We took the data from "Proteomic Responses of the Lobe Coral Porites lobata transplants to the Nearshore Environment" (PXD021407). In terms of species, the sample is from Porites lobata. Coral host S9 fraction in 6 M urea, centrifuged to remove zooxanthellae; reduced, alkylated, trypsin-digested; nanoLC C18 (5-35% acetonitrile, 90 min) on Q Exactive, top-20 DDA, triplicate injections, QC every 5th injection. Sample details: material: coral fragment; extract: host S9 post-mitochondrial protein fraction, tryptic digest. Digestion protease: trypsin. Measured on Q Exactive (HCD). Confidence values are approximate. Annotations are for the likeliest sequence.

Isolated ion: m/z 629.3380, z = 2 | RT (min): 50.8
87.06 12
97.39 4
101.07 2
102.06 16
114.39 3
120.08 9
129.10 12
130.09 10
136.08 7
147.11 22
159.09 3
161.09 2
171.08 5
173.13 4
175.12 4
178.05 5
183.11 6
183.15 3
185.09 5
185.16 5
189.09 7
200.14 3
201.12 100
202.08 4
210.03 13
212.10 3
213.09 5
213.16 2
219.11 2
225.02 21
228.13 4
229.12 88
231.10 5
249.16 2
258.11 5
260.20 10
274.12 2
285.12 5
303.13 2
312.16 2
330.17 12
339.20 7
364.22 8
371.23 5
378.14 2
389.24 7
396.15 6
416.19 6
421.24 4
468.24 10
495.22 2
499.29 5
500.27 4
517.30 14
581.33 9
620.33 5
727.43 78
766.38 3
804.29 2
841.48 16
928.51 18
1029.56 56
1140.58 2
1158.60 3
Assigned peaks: y1 +K = 147.11, y2 +L = 260.20, y3 +E = 389.24, y4 +Q = 517.30, y6 +PL = 727.43, y6^2 = 364.22, y7 +N = 841.48, y7^2 = 421.24, y8 +S = 928.51, y9 +T = 1029.56, y10 +E = 1158.60, b2 +VE = 229.12, b3 +T = 330.17, y1-18 = 129.10, y1-17 = 130.09, y3-18 = 371.23, y4-18 = 499.29, y4-17 = 500.27, y10-18 = 1140.58, b3-18 = 312.16, a2 = 201.12, p-18^2 = 620.33, internal-TS-28 = 161.09, internal-TS-18 = 171.08, internal-TS = 189.09, internal-SN = 202.08, internal-NP = 212.10, internal-ET-18 = 213.09, internal-ET = 231.10, internal-QE = 258.11, internal-TSN-18 = 285.12, internal-TSN = 303.13, internal-PLQ = 339.20, internal-PLQE = 468.24, internal-PLQEL = 581.33, immonium N = 87.06, immonium Q = 101.07, immonium E = 102.06
Proposed peptides:
- VETSNPLQELK | 99%
Modifications: none; Elemental formula: C54H92N14O20; Calculated mass: 1256.6612 Da; Share of listed intensity explained: 82%; Bonds covered: 9 of 10; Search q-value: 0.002; From protein: Rab GDP dissociation inhibitor (PLOB_00019207, A0ABN8RGQ6); Protein positions: 361-371; Species: Porites lobata; Precursor neutral mass: 1256.661 Da; Order not fixed by the main ion series: P6-L7